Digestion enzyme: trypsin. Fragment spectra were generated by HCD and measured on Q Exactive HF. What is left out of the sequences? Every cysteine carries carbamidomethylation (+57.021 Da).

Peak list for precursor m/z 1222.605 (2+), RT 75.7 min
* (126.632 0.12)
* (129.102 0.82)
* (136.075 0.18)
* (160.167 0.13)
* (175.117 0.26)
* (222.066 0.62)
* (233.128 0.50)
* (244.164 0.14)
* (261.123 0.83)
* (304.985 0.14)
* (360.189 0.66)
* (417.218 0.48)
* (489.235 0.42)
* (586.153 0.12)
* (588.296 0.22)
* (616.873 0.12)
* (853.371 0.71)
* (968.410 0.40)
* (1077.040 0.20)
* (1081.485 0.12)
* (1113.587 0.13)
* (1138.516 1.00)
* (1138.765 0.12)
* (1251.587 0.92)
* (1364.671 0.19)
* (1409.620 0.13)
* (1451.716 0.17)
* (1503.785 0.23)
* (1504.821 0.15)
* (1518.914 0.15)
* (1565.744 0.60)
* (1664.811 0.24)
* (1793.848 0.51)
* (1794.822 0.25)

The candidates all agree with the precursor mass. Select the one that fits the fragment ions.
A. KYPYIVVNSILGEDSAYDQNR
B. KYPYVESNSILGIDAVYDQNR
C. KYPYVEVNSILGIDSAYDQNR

Option C. b and y ion matches: 5 for A, 5 for B and 12 for C.

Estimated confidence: very strong
Explained peaks: 136.075: Imm-Y; 175.117: y1; 233.128: int. YP-CO; 261.123: int. YP; 360.189: int. PYV; 417.218: y3; 489.235: int. PYVE; 588.296: int. PYVEV; 853.371: y7; 968.410: y8; 1081.485: y9; 1138.516: y10; 1251.587: y11; 1364.671: y12; 1451.716: y13; 1565.744: y14; 1664.811: y15; 1793.848: y16